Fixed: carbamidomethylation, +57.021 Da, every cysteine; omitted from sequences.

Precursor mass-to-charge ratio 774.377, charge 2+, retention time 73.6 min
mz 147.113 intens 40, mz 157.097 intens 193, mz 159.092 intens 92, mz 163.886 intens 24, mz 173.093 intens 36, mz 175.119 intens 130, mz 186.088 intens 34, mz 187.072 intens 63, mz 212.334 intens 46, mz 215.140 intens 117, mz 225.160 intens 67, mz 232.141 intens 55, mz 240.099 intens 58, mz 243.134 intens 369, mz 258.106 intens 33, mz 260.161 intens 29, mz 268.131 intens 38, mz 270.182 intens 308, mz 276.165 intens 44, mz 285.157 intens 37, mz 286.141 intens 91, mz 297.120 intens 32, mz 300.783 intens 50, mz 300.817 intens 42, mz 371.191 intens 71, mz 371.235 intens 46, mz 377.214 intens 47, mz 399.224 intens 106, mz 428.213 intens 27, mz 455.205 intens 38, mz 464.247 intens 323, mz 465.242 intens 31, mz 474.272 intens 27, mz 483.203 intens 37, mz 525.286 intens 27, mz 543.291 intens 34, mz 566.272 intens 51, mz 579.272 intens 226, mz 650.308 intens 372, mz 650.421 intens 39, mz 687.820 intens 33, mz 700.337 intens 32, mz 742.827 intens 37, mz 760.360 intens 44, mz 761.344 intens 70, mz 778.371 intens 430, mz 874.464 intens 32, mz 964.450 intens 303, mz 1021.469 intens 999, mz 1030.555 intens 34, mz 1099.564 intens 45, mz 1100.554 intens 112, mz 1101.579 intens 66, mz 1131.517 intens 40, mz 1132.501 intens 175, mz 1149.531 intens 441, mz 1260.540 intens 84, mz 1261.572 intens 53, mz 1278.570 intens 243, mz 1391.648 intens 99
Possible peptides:
* GVLEQGWQADSTTR 99%
Elemental formula: C65H102N20O24
Bond coverage: 12 of 13
Identified fragments:
  157.10 b2
  159.09 immonium W
  175.12 y1
  186.09 int QG
  187.07 int AD
  215.14 int LE-CO
  240.10 int EQ-H2O
  243.13 int LE
  258.11 int EQ
  270.18 b3
  276.17 y2
  371.19 int LEQ
  377.21 y3
  399.22 b4
  428.21 int LEQG
  464.25 y4
  579.27 y5
  650.31 y6
  687.82 y12-NH3 2+
  760.36 y7-H2O
  761.34 y7-NH3
  778.37 y7
  964.45 y8
  1021.47 y9
  1131.52 y10-H2O
  1132.50 y10-NH3
  1149.53 y10
  1260.54 y11-H2O
  1278.57 y11
  1391.65 y12

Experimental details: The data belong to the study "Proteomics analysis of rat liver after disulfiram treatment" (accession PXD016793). The sample material stems from Rattus norvegicus. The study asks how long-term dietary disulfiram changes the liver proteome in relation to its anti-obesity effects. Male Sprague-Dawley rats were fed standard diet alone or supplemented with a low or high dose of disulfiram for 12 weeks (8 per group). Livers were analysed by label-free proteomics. Experimental condition: strain: Sprague-Dawley; material: liver; treatment: disulfiram; dose: 100 mg/kg body weight; medium: standard diet; time: 12 weeks. The peptides come from proteins digested with trypsin. For these measurements the instrument was Q Exactive and fragmentation was done by HCD.